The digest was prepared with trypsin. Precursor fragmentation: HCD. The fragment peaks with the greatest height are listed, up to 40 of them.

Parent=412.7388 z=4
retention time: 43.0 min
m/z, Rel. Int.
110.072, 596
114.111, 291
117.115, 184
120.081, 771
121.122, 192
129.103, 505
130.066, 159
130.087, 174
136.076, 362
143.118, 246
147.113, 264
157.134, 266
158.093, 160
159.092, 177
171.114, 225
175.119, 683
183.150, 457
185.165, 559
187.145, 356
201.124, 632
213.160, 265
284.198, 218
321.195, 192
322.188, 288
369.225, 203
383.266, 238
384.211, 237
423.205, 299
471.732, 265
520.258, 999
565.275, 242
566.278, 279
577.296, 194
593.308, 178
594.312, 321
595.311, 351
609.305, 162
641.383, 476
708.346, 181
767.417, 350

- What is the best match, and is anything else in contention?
  VLLGILPPHHESHAK [0.99]

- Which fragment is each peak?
  y9++ (520.258) | y2-NH3 (201.124) | imm(H) (110.072) | a2 (185.165) | y1-H2O (129.103) | y7++ (423.205) | b2 (213.160) | y8++ (471.732) | y1 (147.113) | b4 (383.266) | internal LLG (284.198) | y6 (708.346) | y1-NH3 (130.087)